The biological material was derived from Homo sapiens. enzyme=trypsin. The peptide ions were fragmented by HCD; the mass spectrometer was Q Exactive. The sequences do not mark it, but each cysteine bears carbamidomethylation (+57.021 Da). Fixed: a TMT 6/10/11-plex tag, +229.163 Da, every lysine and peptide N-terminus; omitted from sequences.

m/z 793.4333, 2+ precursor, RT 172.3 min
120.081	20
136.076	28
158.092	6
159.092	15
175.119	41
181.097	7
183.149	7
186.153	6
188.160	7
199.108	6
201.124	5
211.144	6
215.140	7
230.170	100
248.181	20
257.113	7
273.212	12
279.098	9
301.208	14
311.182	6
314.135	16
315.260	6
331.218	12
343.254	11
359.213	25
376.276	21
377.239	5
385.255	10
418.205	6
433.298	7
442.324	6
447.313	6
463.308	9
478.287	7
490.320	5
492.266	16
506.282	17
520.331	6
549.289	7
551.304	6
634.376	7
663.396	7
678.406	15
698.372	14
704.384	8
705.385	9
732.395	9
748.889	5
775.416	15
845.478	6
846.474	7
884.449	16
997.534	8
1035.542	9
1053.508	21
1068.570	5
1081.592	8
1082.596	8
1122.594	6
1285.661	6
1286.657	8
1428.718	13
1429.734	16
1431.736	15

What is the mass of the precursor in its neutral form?
1584.852 Da, i.e. (m/z − 1.00728) × 2.

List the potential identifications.
1. AYSFWLATIER (prob. 0.99)

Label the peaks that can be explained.
imm. F (120.081); imm. Y (136.076); y1-NH3 (158.092); imm. W (159.092); y1 (175.119); tag ion (230.170); a1 (273.212); b1 (301.208); b3 (551.304); b4 (698.372); b5 (884.449); b6 (997.534); b7 (1068.570); y9 (1122.594); y10 (1285.661); y10 iso1 (1286.657)

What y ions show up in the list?
y1, y9 and y10.

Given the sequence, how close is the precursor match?
The m/z calculates to 793.4324, so the error is +1.1 ppm.

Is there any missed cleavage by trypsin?
No missed sites.